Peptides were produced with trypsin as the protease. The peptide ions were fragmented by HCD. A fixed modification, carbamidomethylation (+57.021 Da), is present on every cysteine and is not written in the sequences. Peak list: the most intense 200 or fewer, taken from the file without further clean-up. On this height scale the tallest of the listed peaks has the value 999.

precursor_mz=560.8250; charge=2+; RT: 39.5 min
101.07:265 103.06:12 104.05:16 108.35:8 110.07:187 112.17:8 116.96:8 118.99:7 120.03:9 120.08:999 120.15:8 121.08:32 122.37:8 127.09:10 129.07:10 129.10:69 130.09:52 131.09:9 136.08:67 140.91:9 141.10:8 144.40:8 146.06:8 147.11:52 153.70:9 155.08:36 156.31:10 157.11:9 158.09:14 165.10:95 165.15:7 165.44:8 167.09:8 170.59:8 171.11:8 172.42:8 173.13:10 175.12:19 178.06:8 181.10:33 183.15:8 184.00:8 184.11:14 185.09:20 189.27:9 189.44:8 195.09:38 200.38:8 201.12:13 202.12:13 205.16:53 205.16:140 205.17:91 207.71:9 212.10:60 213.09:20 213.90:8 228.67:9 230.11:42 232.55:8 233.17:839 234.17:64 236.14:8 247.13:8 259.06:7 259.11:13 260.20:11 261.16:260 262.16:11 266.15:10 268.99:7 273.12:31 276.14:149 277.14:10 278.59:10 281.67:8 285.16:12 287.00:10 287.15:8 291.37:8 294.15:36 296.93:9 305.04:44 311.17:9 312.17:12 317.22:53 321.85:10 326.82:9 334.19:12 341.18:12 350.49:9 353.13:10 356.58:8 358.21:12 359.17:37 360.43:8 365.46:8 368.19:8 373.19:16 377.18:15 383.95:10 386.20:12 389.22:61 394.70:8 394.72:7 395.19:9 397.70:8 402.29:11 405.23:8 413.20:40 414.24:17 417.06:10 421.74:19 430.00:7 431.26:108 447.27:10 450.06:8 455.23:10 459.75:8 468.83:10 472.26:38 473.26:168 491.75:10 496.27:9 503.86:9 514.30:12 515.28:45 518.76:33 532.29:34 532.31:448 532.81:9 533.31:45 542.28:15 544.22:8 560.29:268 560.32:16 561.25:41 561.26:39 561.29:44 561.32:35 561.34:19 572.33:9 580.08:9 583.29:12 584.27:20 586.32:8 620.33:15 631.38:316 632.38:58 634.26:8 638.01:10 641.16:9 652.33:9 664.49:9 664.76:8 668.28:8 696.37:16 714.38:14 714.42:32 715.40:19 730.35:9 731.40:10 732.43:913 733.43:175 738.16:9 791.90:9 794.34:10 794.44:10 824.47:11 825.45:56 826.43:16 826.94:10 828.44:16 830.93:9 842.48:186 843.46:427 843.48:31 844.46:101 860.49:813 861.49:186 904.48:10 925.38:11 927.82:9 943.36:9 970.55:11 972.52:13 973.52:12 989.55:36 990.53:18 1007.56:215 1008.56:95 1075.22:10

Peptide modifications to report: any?
Modifications to report: none.

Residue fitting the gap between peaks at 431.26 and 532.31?
Gap of 101.05 observed, consistent with residue mass 101.05 for threonine (T).

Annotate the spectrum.
147.11 → y1
260.20 → y2
317.22 → y3
431.26 → y4
532.31 → y5
631.38 → y6
732.43 → y7
860.49 → y8
1007.56 → y9
261.16 → b2
389.22 → b3
129.10 → y1-H2O
130.09 → y1-NH3
414.24 → y4-NH3
514.30 → y5-H2O
515.28 → y5-NH3
714.42 → y7-H2O
715.40 → y7-NH3
842.48 → y8-H2O
843.46 → y8-NH3
421.74 → y8-H2O^2
989.55 → y9-H2O
990.53 → y9-NH3
472.26 → b4-H2O
233.17 → a2
171.11 → int(GL)
173.13 → int(TV-CO)
201.12 → int(TV)
202.12 → int(QT-CO)
212.10 → int(QT-H2O)
230.11 → int(QT)
273.12 → int(TNG)
276.14 → int(FQ)
285.16 → int(NGL)
359.17 → int(FQT-H2O)
377.18 → int(FQT)
386.20 → int(TNGL)
101.07 → immonium Q
120.08 → immonium F
121.08 → immonium F+i
131.09 → y1-NH3+i
234.17 → a2+i
262.16 → b2+i
277.14 → int(FQ)+i
533.31 → y5+i
632.38 → y6+i
733.43 → y7+i
843.48 → y8-H2O+i
844.46 → y8-NH3+i
861.49 → y8+i
1008.56 → y9+i

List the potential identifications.
  IFQTVTNGLK (confidence 99%)

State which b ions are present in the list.
b2 and b3.

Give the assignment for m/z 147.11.
The signal at m/z 147.11 corresponds to y1, namely the last residue (K), charge 1+.

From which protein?
Mis18-binding protein 1 (MIS18BP1, Q6P0N0), residues 369 to 378.